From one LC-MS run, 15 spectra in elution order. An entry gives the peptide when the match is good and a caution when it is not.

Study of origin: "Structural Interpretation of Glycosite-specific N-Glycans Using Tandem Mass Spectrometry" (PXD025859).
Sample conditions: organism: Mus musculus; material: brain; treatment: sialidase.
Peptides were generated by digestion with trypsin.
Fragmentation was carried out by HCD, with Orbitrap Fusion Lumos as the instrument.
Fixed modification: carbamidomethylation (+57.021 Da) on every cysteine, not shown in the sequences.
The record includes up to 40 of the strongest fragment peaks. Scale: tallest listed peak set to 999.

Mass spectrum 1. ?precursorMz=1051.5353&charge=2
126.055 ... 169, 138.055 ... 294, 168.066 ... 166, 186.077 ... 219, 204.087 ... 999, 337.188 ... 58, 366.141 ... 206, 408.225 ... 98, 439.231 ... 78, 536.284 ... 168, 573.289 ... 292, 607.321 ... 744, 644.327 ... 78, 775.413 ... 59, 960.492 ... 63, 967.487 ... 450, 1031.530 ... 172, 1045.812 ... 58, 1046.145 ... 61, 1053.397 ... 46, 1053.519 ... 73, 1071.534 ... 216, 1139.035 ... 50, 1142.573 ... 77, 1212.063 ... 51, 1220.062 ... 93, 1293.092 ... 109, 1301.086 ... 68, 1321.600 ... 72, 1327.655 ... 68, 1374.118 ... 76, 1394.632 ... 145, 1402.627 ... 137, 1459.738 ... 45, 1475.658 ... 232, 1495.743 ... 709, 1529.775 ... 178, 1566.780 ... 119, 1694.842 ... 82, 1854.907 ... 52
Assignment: unknown

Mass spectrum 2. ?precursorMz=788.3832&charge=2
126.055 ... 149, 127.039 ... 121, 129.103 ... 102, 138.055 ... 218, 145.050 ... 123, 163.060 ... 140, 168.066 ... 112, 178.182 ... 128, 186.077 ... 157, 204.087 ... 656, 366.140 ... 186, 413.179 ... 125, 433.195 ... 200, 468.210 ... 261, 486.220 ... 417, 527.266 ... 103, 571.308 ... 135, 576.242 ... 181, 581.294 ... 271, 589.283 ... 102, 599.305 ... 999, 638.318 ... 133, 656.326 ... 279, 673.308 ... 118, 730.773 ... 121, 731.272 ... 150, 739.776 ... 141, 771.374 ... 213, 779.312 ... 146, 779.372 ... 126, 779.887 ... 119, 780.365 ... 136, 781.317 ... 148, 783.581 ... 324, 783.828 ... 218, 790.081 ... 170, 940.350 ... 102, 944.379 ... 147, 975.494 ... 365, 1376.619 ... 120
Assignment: AKEEQ[+0.9840]ELQ[+0.9840]DIQSR
Confidence: 0.15
Other possibilities: AKEEQELQ[+0.9840]DIQ[+0.9840]SR (prob. 0.10); AKEEQ[+0.9840]ELQDIQ[+0.9840]SR (prob. 0.10); something unlisted (prob. 0.65)
The doubt is over which residue is modified.
Annotated peaks, taking the likeliest candidate:
  779.372 p-18^2+
  1376.619 y11

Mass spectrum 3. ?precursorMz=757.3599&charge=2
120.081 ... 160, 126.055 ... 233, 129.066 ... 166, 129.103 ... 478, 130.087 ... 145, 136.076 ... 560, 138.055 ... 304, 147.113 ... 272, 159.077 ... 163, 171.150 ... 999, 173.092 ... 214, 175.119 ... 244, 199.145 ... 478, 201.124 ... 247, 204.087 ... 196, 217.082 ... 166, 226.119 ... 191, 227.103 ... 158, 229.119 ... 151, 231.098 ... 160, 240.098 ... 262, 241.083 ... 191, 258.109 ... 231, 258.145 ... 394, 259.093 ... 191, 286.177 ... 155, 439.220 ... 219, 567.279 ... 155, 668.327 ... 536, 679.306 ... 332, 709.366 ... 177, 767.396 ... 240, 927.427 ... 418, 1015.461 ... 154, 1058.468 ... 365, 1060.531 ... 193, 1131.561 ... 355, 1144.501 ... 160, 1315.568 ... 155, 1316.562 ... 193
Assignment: VVEQMCVTQYQ[+0.9840]K
Confidence: 0.90
Other possibilities: VVEQMCVTQ[+0.9840]YQK (prob. 0.05)
The doubt is over which residue is modified.
Calculated mass: 1512.6953 Da | Backbone bonds with an ion: 8 of 11 | Stretches of unproven order: E3-Q4, Y10-Q11
Annotated peaks, taking the likeliest candidate:
  129.103 y1-18
  130.087 y1-17
  136.076 immonium Y
  147.113 y1
  171.150 a2
  199.145 b2
  201.124 VT internal
  229.119 VE internal
  240.098 EQ-18 internal
  258.109 EQ internal
  258.145 y2-18
  439.220 y3
  567.279 y4
  668.327 y5
  767.396 y6
  927.427 y7
  1058.468 y8
  1315.568 y10
  1316.562 y10 isotope

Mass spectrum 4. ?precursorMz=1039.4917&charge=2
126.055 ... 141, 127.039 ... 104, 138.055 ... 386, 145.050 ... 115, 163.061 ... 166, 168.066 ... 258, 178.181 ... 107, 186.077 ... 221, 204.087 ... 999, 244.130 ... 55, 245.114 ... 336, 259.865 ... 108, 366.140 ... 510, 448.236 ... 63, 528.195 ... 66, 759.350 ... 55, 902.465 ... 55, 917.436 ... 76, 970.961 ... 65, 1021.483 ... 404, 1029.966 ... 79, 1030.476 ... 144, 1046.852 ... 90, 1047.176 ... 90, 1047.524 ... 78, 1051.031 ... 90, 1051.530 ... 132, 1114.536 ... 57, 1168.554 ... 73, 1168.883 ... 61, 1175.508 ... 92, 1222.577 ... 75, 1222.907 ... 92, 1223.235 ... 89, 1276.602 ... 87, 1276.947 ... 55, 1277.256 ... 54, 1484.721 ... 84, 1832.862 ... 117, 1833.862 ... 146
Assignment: no peptide assigned

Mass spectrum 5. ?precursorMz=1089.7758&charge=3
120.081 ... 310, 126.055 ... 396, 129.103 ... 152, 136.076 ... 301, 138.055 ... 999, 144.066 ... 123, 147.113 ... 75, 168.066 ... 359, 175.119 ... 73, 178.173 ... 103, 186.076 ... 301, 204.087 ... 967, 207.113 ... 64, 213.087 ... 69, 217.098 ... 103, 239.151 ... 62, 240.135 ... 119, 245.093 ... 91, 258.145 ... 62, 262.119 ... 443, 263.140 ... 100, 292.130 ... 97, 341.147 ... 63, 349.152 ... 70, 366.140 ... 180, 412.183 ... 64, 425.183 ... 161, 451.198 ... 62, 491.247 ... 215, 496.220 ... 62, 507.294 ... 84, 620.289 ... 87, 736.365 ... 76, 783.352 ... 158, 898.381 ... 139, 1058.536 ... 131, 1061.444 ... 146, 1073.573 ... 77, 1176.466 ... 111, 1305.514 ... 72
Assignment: FNYAYQKPENAAGS[+79.9663]PDEEDYDYESQEK
Confidence: 0.85
Other possibilities: something unlisted (prob. 0.15)
Calculated mass: 3266.2877 Da | Backbone bonds with an ion: 11 of 26 | Source protein: Microtubule-associated protein 1B (Map1b, P14873) | Stretches of unproven order: F1-N2, Y5-E17, S24-E26
Annotated peaks:
  120.081 immonium F
  129.103 y1-18
  136.076 immonium Y
  147.113 y1
  245.093 b2-17
  258.145 y2-18
  262.119 b2
  341.147 PEN internal
  349.152 NYA internal
  412.183 PENA internal
  425.183 b3
  491.247 y4
  496.220 b4
  620.289 y5
  783.352 y6
  898.381 y7
  1061.444 y8
  1176.466 y9
  1305.514 y10

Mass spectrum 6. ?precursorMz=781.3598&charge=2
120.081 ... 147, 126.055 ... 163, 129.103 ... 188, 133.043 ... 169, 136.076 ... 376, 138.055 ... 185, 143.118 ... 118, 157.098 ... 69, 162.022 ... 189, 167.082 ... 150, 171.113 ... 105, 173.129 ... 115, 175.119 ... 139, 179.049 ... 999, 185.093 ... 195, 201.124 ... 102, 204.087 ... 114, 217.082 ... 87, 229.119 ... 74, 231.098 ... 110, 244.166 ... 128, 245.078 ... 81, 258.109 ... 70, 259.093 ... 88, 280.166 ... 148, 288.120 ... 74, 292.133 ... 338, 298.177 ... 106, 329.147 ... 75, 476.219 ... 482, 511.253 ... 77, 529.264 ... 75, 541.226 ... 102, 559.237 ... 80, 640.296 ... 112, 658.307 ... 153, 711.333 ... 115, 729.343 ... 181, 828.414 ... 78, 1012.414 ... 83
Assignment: AVTEGAQ[+0.9840]AVEEPSIC
Confidence: 0.99
Other possibilities: none close
Calculated mass: 1560.6978 Da | Backbone bonds with an ion: 8 of 14 | Stretches of unproven order: A1-V2, T3-A6, P12-S13
Annotated peaks:
  133.043 immonium C(cam)
  143.118 a2
  157.098 PS-28 internal
  167.082 PS-18 internal
  171.113 b2
  173.129 VT-28 internal
  179.049 y1
  185.093 PS internal
  201.124 VT internal
  229.119 VE internal
  231.098 TE internal
  244.166 a3
  258.109 EGA internal
  259.093 EE internal
  280.166 PSI-18 internal
  288.120 TEG internal
  292.133 y2
  298.177 PSI internal
  329.147 GAQ[+0.9840]A internal
  476.219 y4
  511.253 b6-18
  529.264 b6
  640.296 b7-18
  658.307 b7
  711.333 b8-18
  729.343 b8
  828.414 b9

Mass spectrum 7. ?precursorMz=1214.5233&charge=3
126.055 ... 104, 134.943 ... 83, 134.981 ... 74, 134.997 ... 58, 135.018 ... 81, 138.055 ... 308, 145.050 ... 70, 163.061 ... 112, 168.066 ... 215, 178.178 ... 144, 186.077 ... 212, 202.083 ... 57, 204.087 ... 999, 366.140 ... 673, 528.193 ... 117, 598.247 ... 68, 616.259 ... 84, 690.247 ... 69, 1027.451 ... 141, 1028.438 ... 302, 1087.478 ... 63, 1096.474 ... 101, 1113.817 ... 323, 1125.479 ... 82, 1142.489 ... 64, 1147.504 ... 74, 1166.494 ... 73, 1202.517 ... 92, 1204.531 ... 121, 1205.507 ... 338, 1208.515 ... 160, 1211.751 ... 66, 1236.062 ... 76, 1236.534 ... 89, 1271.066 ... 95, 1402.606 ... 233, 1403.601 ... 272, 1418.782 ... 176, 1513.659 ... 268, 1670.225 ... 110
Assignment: NSTPSEPDSGQ[+0.9840]GPPAEEEEGEEEAAKEEAEAQGVR
Confidence: 0.50
Other possibilities: something unlisted (prob. 0.50)
Annotated peaks:
  202.083 b2
  598.247 b6-18
  616.259 b6
  1113.817 y32^3+
  1147.504 y33^3+
  1208.515 p-18^3+
  1271.066 y24^2+
  1513.659 y29^2+
  1670.225 y32^2+

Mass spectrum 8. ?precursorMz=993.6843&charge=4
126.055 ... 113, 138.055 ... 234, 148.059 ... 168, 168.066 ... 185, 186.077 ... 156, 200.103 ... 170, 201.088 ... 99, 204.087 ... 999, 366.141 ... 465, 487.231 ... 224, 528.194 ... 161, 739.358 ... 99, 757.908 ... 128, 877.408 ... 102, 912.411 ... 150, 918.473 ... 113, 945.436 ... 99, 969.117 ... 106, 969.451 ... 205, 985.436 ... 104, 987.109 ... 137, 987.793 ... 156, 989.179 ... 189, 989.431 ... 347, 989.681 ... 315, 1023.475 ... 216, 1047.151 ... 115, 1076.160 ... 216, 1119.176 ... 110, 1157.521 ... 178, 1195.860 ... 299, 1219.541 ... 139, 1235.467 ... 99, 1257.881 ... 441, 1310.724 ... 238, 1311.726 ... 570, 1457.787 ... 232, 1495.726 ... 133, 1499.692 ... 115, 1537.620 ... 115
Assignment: AQ[+0.9840]DADDESAYAVQ[+0.9840]YRPEAEEYTEQAEAEHVEAAQR
Confidence: 0.10
Other possibilities: AQ[+0.9840]DADDESAYAVQYRPEAEEYTEQAEAEHVEAAQR picked at isotope +1 (prob. 0.10); AQ[+0.9840]DADDESAYAVQYRPEAEEYTEQ[+0.9840]AEAEHVEAAQR (prob. 0.05); AQ[+0.9840]DADDESAYAVQYRPEAEEYTEQAEAEHVEAAQ[+0.9840]R (prob. 0.05); something unlisted (prob. 0.70)
Annotated peaks, taking the likeliest candidate:
  201.088 b2
  912.411 y23^3+
  945.436 y24^3+
  969.117 y25^3+
  969.451 y25^3+ isotope
  989.179 p-18^4+
  989.431 p-17^4+
  989.681 p-17^4+ isotope
  1023.475 y26^3+
  1047.151 y27^3+
  1076.160 y28^3+
  1119.176 y29^3+
  1157.521 y30^3+
  1195.860 y31^3+
  1219.541 y32^3+
  1257.881 y33^3+

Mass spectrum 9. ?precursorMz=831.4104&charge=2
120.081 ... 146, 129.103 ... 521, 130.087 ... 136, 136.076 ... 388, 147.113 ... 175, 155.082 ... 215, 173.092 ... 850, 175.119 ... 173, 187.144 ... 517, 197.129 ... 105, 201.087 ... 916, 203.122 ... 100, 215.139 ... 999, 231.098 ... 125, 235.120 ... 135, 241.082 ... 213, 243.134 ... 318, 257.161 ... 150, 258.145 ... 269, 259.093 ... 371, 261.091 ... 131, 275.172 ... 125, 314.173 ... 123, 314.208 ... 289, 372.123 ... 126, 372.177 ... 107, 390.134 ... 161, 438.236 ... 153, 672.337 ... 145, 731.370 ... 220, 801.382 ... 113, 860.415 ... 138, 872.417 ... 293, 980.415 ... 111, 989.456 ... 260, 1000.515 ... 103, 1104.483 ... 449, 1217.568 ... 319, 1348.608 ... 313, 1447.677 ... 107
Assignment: TLVMLDEQ[+0.9840]GEQLER
Confidence: 0.98
Other possibilities: none close
Calculated mass: 1660.7978 Da | Backbone bonds with an ion: 8 of 13 | Stretches of unproven order: T1-L2, G9-E13
Annotated peaks:
  175.119 y1
  187.144 a2
  197.129 b2-18
  215.139 b2
  314.208 b3
  731.370 y6
  860.415 y7
  989.456 y8
  1104.483 y9
  1217.568 y10
  1348.608 y11
  1447.677 y12

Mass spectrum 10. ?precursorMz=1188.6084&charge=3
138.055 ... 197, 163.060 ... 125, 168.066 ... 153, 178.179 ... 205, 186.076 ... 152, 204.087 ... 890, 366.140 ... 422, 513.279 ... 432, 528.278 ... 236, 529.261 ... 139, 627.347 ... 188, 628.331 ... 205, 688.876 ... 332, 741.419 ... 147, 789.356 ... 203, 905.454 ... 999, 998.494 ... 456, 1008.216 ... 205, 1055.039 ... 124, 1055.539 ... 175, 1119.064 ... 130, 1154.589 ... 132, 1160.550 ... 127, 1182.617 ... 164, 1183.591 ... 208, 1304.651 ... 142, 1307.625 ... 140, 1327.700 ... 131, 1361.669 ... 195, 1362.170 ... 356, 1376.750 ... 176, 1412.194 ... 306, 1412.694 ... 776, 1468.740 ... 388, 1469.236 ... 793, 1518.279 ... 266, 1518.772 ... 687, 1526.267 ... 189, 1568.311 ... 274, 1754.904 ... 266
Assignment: TAGAQVVLTDQ[+0.9840]ELQLWPSDLDKPSASEGLPPGSR
Confidence: 0.75
Other possibilities: TAGAQVVLTDQELQ[+0.9840]LWPSDLDKPSASEGLPPGSR (prob. 0.05); something unlisted (prob. 0.20)
The doubt is over which residue is modified.
Annotated peaks, taking the likeliest candidate:
  513.279 y5
  528.278 b6
  529.261 y11^2+
  627.347 b7
  905.454 y18^2+
  998.494 y19^2+
  1055.039 y20^2+
  1055.539 y20^2+ isotope
  1119.064 y21^2+
  1154.589 y12
  1182.617 p-18^3+
  1304.651 y24^2+
  1362.170 y25^2+
  1412.694 y26^2+
  1469.236 y27^2+
  1518.772 y28^2+
  1526.267 b29^2+
  1568.311 y29^2+
  1754.904 b16

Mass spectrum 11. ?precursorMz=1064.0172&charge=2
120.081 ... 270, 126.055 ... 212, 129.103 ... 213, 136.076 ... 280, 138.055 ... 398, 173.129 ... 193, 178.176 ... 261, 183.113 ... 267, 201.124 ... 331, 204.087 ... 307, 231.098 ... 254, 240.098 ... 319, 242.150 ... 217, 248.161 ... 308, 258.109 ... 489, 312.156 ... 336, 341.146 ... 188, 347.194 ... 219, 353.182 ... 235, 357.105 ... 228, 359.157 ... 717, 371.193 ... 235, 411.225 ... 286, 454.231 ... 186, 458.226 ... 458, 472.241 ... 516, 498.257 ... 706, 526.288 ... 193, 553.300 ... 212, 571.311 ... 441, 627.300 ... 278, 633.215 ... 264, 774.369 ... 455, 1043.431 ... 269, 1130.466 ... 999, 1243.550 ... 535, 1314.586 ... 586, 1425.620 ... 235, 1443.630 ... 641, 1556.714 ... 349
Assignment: VTEQLIEAISN[-17.0265]GDFESYTK
Confidence: 0.70
Other possibilities: something unlisted (prob. 0.30)
Annotated peaks:
  120.081 immonium F
  129.103 y1-18
  136.076 immonium Y
  173.129 a2
  183.113 b2-18
  201.124 b2
  231.098 TE internal
  240.098 EQ-18 internal
  242.150 QL internal
  248.161 y2
  258.109 EQ internal
  312.156 b3-18
  341.146 TEQ-18 internal
  353.182 EQL-18 internal
  357.105 SN[-17.0265]GD internal
  359.157 TEQ internal
  371.193 EQL internal
  411.225 y3
  458.226 b4
  472.241 TEQL internal
  498.257 y4
  553.300 b5-18
  571.311 b5
  627.300 y5
  774.369 y6
  1043.431 y9
  1130.466 y10
  1243.550 y11
  1314.586 y12
  1425.620 y13-18
  1443.630 y13
  1556.714 y14

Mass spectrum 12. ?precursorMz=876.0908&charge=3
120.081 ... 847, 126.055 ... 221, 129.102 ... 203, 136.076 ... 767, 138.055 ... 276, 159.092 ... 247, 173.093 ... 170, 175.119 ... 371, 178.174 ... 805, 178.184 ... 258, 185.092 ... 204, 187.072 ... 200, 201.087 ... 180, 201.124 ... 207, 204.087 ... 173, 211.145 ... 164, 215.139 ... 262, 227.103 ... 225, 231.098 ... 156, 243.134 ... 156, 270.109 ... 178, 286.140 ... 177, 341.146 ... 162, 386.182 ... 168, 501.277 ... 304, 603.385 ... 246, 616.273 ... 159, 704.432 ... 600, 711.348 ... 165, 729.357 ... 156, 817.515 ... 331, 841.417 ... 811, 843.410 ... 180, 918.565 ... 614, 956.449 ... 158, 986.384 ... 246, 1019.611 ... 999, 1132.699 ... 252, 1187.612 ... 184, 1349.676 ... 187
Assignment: TFHETLN[+0.9840]CCGSN[+0.9840]ALTTLTTTILR
Confidence: 0.45
Other possibilities: TFHETLNCCGSN[+0.9840]ALTTLTTTILR picked at isotope +1 (prob. 0.20); something unlisted (prob. 0.35)
Deamidation and a 13C precursor both add about 1 Da.
Annotated peaks, taking the likeliest candidate:
  120.081 immonium F
  175.119 y1
  386.182 b3
  603.385 y5
  616.273 b5
  704.432 y6
  711.348 b6-18
  729.357 b6
  817.515 y7
  918.565 y8
  1019.611 y9
  1132.699 y10

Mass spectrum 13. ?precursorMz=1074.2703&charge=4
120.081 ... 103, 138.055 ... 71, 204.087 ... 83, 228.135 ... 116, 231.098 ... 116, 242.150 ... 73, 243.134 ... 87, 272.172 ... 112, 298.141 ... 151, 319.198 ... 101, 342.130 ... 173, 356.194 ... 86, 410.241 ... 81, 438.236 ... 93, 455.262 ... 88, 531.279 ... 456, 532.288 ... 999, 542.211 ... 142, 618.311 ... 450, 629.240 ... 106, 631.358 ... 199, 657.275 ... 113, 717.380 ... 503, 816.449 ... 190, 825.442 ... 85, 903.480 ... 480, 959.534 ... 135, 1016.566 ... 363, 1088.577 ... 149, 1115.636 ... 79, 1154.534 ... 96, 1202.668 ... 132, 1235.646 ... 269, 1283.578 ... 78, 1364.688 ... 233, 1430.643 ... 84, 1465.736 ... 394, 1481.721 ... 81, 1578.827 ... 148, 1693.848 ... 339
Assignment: TQ[+0.9840]EPAEPQKDELLGFTDQSFSPEDAESLSVLSVVSPDTAK picked at isotope +1
Confidence: 0.55
Other possibilities: TQ[+0.9840]EPAEPQ[+0.9840]KDELLGFTDQSFSPEDAESLSVLSVVSPDTAK (prob. 0.25); TQ[+0.9840]EPAEPQKDELLGFTDQ[+0.9840]SFSPEDAESLSVLSVVSPDTAK (prob. 0.10)
Source protein: Microtubule-associated protein 1A (Map1a, Q9QYR6)
Annotated peaks, taking the likeliest candidate:
  120.081 immonium F
  231.098 b2
  243.134 EL internal
  298.141 EPA internal
  319.198 y3
  342.130 b3-18
  531.279 y5
  542.211 PEDAE internal
  618.311 y6
  629.240 PEDAES internal
  657.275 b6
  717.380 y7
  816.449 y8
  903.480 y9
  1016.566 y10
  1115.636 y11
  1202.668 y12

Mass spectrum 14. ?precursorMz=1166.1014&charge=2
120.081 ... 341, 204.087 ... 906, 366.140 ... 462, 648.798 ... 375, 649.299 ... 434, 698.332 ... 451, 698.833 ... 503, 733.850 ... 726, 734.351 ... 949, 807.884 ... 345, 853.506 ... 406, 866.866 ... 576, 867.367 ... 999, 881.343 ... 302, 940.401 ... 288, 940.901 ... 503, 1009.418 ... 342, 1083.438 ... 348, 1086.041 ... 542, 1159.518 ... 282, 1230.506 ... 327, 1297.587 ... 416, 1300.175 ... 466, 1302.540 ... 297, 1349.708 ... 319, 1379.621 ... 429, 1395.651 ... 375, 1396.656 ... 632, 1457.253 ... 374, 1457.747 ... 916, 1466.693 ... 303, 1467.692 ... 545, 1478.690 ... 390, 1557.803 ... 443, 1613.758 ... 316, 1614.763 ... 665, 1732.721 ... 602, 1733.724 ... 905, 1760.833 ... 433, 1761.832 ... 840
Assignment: unassigned

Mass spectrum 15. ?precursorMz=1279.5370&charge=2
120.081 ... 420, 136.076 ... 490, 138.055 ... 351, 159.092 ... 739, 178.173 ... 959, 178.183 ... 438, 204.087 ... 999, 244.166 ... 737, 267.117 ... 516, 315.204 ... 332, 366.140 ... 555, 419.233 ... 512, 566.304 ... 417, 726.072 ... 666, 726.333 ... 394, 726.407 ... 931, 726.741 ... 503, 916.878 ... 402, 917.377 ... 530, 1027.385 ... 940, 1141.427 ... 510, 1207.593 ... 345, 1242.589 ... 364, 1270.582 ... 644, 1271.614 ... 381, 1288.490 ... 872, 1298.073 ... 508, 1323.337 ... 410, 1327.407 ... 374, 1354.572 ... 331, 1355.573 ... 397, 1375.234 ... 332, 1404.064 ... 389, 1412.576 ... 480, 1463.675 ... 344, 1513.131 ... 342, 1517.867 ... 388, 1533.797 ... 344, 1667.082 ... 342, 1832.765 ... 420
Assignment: GFAFDCDDVNFTTDNLCFVGLM
Confidence: 0.90
Other possibilities: none close
Calculated mass: 2557.0600 Da | Backbone bonds with an ion: 6 of 21 | Stretches of unproven order: G1-V9, T12-L16, V19-M22
Annotated peaks:
  120.081 immonium F
  419.233 y4
  566.304 y5
  726.333 y6
  1027.385 b9
  1141.427 b10
  1270.582 y11
  1288.490 b11